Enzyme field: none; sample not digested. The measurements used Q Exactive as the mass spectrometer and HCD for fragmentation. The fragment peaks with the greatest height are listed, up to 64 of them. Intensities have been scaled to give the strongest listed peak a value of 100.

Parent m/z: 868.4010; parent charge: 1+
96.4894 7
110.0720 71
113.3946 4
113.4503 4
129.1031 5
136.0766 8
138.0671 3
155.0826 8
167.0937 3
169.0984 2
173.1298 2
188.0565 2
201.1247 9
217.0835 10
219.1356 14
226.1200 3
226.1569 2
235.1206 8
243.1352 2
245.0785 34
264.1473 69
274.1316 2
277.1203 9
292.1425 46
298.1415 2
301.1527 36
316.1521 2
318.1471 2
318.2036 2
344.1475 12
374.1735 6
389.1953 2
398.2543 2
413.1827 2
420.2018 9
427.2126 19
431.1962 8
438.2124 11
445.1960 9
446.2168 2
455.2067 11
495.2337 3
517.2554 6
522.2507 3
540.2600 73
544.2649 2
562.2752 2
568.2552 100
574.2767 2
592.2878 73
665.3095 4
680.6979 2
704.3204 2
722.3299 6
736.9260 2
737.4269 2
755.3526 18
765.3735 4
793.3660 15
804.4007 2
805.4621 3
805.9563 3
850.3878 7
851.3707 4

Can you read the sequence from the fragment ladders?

With a charge of 1+, the precursor at m/z 868.4010 amounts to 867.394 Da as a neutral molecule.

Stepping through the y ions from the C-terminus, beginning from water plus a proton (19.018):
y? 301.1527: +282.1349 = a gap (residues unknown)
y? 438.2124: +137.0597 = H
y? 495.2337: +57.0213 = G
y? 592.2878: +97.0541 = P
y? 755.3526: +163.0648 = Y
From the final y ion to the whole peptide (MH+): 113.05 = A with the terminal +42.01

For the b series, read from the N-terminus and start from a proton (1.007):
b2 277.1203: +276.1130 = possibly E + F (order not shown)
b3 374.1735: +97.0532 = P
b4 431.1962: +57.0227 = G
b5 568.2552: +137.0590 = H
b6 665.3095: +97.0543 = P
b7 722.3299: +57.0204 = G
b8 793.3660: +71.0361 = A
Gap between the last b ion and the whole peptide (MH+, less water): 57.02 = G

Sequence matched: [+42.0106]-AYPGHPGAG (theoretical mass 867.388 Da).

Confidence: 0.99
Interpreted peaks:
y4	301.1527
y5	438.2124
y6	495.2337
y7	592.2878
y8	755.3526
b2	277.1203
b3	374.1735
b4	431.1962
b5	568.2552
b6	665.3095
b7	722.3299
b8	793.3660
b4-H2O	413.1827
b7-H2O	704.3204
a5	540.2600
a8	765.3735
prec-H2O	850.3878
prec-NH3	851.3707
int(PG)	155.0826
int(PGA)	226.1200
int(HP)	235.1206
int(PGH)	292.1425
int(YPG)	318.1471
int(PGHP)	389.1953
int(PGHPG)	446.2168
int(YPGH)	455.2067
int(PGHPGA)	517.2554
Imm-H	110.0720
Imm-Y	136.0766